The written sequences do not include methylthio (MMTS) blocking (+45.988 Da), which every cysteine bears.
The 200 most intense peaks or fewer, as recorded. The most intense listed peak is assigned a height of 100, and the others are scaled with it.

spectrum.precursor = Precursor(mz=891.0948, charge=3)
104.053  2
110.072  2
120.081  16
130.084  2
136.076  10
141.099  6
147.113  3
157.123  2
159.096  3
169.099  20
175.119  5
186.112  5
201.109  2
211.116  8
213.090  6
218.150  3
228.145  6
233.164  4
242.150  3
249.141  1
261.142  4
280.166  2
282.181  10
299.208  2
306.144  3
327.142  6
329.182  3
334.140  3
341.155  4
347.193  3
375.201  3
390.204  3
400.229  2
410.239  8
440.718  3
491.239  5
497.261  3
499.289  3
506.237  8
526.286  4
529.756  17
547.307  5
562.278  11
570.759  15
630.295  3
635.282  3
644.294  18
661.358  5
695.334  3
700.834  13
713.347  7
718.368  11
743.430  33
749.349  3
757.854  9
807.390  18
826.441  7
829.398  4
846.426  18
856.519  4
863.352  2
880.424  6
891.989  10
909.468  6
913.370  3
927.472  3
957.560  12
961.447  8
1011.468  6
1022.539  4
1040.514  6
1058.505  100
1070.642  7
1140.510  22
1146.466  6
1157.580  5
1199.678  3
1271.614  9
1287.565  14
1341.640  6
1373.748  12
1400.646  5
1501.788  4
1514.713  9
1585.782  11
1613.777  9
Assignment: ARPPSEQNMEFLNVPDQGVAGMQR - high
Mods: none; Molecular formula: C112H179N35O37S2; Monoisotopic mass: 2670.2643 Da; Precursor mass error: -0.6 ppm; Cleavages seen: 14 of 23; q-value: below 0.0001; Observed mass: 2670.263 Da; Order not shown by the fragments: A1-R2, P3-N8, G18-V19, G21-Q23
What each peak is:
Imm-M	104.053
Imm-F	120.081
y1+	175.119
b2-NH3+	211.116
b2+	228.145
internal FLN	375.201
internal EFL	390.204
b8++	440.718
y4+	491.239
b9++	506.237
y10++	529.756
y5+	562.278
b10++	570.759
b11-H2O++	635.282
b11++	644.294
b12++	700.834
y7+	718.368
b7-NH3+	749.349
b13++	757.854
b14++	807.390
y8-NH3+	829.398
y8+	846.426
b8+	880.424
y9+	961.447
b9+	1011.468
y10+	1058.505
b10+	1140.510
y11+	1157.580
y12+	1271.614
b11+	1287.565
b13+	1514.713
a14+	1585.782
b14+	1613.777

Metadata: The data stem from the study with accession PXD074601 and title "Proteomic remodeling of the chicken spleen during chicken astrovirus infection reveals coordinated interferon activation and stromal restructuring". The sample material stems from Gallus gallus. Recorded for this sample: strain: specific-pathogen-free White Leghorn; material: spleen; time: 4 days post-infection. enzyme=trypsin. Acquisition was done on Q Exactive.